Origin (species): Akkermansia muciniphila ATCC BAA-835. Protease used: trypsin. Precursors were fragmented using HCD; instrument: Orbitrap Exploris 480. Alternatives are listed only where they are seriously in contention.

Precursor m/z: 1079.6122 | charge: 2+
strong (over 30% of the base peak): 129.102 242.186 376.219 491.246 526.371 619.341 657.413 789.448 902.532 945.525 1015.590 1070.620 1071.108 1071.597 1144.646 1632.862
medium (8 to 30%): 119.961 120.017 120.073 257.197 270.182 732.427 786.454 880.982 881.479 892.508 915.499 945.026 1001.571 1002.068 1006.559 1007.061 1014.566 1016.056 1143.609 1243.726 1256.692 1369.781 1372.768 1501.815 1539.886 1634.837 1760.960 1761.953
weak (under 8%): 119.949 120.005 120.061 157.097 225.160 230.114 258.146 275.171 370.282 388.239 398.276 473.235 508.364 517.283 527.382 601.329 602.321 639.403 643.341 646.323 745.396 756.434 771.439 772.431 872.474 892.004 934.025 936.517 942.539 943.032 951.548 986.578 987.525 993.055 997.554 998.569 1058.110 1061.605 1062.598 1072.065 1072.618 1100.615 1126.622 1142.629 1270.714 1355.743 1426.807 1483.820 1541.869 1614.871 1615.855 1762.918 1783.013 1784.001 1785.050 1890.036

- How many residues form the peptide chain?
  The peptide has 19 residues.

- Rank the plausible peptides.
  GVIKKMEEVEIIGIKDTQK
Est. probability: 99%

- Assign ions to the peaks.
  129.102 a(2)+; 157.097 b(2)+; 230.114 internal TQ; 242.186 a(3)+; 257.197 internal KK; 258.146 y(2)-NH3+; 270.182 b(3)+; 275.171 y(2)+; 370.282 a(4)+; 376.219 y(3)+; 388.239 internal KKM; 398.276 b(4)+; 473.235 y(4)-H2O+; 491.246 y(4)+; 508.364 b(5)-H2O+; 517.283 internal KKME; 526.371 b(5)+; 601.329 y(5)-H2O+; 602.321 y(5)-NH3+; 619.341 y(5)+; 639.403 b(6)-H2O+; 657.413 b(6)+; 732.427 y(6)+; 771.439 y(7)-H2O+; 786.454 b(7)+; 789.448 y(7)+; 880.982 y(15)++; 881.479 y(15)++ 13C; 892.004 b(16)++; 892.508 b(16)++ 13C; 902.532 y(8)+; 915.499 b(8)+; 934.025 b(17)-NH3++; 936.517 y(16)-NH3++; 942.539 b(17)++; 943.032 b(17)++ 13C; 945.026 y(16)++; 945.525 y(16)++ 13C; 986.578 a(9)+; 993.055 y(17)-NH3++; 1001.571 y(17)++; 1002.068 y(17)++ 13C; 1006.559 b(18)++; 1007.061 b(18)++ 13C; 1014.566 b(9)+; 1071.108 prec-NH3++; 1143.609 b(10)+; 1243.726 y(11)+; 1256.692 b(11)+; 1355.743 y(12)-NH3+; 1369.781 b(12)+; 1372.768 y(12)+; 1426.807 b(13)+; 1501.815 y(13)+; 1539.886 b(14)+; 1632.862 y(14)+; 1760.960 y(15)+; 1761.953 y(15)+ 13C; 1783.013 b(16)+; 1784.001 b(16)+ 13C

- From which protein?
  Elongation factor Tu (tuf, B2UQY9), residues 235 to 253.

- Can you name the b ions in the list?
  b2, b3, b4, b5, b6, b7, b8, b9, b10, b11, b12, b13, b14, b16, b17 and b18.